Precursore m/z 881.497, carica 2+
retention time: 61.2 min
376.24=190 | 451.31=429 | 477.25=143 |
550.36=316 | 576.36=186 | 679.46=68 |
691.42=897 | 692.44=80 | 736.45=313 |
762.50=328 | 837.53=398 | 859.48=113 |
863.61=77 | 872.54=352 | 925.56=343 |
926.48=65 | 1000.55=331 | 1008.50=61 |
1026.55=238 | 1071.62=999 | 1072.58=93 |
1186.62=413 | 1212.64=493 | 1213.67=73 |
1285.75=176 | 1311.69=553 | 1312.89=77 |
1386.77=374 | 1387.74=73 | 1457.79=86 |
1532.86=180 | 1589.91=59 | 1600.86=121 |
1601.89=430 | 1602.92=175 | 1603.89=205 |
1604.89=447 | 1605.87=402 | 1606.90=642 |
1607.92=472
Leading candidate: (tmtpro)-ATVDAYTGEVK(tmtpro) - near certain
Mods: a TMTpro tag on the N-terminus and a TMTpro tag on K11; Chemical formula: C66[13C]14H130N14[15N]4O25; Intensity explained: 70%; Backbone bonds with an ion: 10 of 10; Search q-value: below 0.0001; Taxon: Streptomyces formicae; Observed mass: 1760.979 Da; Residues whose order the peaks leave open: none
Peaks accounted for: y1 +K(tmtpro) = 451.31 | y2 +V = 550.36 | y3 +E = 679.46 | y4 +G = 736.45 | y5 +T = 837.53 | y6 +Y = 1000.55 | y7 +A = 1071.62 | y8 +D = 1186.62 | y9 +V = 1285.75 | y10 +T = 1386.77 | b1 +(tmtpro)-A = 376.24 | b2 +T = 477.25 | b3 +V = 576.36 | b4 +D = 691.42 | b5 +A = 762.50 | b6 +Y = 925.56 | b7 +T = 1026.55 | b9 +GE = 1212.64 | b10 +V = 1311.69 | b7-H2O = 1008.50 | parent-H2O++ = 872.54 | b4 13C = 692.44 | b6 13C = 926.48 | y7 13C = 1072.58 | b9 13C = 1213.67 | b10 13C = 1312.89 | y10 13C = 1387.74

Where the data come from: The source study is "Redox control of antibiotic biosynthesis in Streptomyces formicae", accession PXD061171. Material from Streptomyces formicae was analysed. Sample details: material: whole-cell biomass; medium: SFM agar; time: 5 days growth. The digestion used trypsin. How were the spectra acquired? On Orbitrap Eclipse, using CID. Fragment m/z values are accurate only to about 0.5.